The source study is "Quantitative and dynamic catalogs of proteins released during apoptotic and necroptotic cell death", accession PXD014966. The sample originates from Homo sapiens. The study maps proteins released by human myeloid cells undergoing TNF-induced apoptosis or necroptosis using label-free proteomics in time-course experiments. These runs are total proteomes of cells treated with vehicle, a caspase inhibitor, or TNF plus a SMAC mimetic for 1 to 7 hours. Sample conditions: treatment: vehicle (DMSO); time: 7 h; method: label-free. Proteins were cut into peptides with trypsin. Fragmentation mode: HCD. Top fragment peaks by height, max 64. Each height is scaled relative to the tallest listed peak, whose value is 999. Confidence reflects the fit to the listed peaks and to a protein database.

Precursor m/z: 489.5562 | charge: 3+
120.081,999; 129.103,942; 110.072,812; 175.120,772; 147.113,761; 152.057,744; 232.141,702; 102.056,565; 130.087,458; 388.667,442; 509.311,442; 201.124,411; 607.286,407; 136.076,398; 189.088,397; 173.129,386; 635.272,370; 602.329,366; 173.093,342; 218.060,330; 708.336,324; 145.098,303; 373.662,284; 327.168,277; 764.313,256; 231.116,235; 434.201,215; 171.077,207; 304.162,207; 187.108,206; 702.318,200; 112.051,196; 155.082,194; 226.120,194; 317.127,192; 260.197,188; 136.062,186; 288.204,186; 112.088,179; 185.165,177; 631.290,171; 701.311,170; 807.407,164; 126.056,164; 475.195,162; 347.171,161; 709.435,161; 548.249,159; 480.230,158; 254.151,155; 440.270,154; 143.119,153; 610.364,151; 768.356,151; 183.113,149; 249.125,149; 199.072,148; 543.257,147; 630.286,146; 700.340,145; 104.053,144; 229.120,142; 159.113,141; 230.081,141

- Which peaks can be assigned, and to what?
  imm. E (102.056); imm. R-NH3 (112.088); y1 (175.120); b2 (218.060); y2 (232.141); b3 (317.127); y3 (347.171); y7-H2O++ (373.662); y4 (434.201); y5 (548.249); y6 (635.272); y7 (764.313)

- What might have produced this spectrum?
  1. GC[Carbamidomethyl]VVTSVESNSN[Deamidated]GR (very high)

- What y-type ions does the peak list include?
  y1, y2, y3, y4, y5, y6 and y7.

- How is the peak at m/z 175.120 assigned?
  m/z 175.120: y1, the last residue (R), charge 1+.